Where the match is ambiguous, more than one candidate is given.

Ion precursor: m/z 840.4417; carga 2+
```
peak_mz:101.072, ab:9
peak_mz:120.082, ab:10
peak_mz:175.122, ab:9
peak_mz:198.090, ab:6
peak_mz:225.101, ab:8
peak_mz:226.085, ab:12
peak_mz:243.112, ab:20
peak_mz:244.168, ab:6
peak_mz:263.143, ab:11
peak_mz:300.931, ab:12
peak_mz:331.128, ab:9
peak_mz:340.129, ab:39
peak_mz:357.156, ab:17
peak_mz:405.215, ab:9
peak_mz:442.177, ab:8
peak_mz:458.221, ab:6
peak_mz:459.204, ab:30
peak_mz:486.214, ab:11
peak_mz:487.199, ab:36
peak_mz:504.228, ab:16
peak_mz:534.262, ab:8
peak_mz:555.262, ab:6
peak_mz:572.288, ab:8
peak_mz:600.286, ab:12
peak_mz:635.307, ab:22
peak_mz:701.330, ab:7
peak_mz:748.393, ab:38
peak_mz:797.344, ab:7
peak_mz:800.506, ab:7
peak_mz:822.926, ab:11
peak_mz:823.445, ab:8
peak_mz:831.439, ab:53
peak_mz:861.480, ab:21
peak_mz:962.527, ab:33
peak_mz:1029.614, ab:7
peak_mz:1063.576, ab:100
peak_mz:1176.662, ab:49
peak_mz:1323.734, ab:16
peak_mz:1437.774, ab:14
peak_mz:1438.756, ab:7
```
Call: QNNFITTILTETER
ID confidence: 0.99
Mods: none | Calculated mass: 1678.8526 Da | Mass error: +9.7 ppm | Matched intensity: 79% | Bonds covered: 11 of 13 | Protein: Holo-[acyl-carrier-protein] synthase (acpS, A0A9Q3SX91) | Order not fixed by the main ion series: Q1-N2, T12-E13
Assignments: y1 = 175.122; y3 = 405.215; y4 = 534.262; y5 = 635.307; y6 = 748.393; y7 = 861.480; y8 = 962.527; y9 = 1063.576; y10 = 1176.662; y11 = 1323.734; y12 = 1437.774; b2 = 243.112; b3 = 357.156; b4 = 504.228; b2-H2O = 225.101; b2-NH3 = 226.085; b3-NH3 = 340.129; b4-H2O = 486.214; b4-NH3 = 487.199; b5-NH3 = 600.286; b6-NH3 = 701.330; a1 = 101.072; precursor-H2O(2+) = 831.439; imm(F) = 120.082

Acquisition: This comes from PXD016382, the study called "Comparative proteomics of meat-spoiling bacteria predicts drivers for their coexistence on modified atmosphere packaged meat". The proteins were cleaved with trypsin. MS instrument: Q Exactive HF-X | fragmentation: HCD.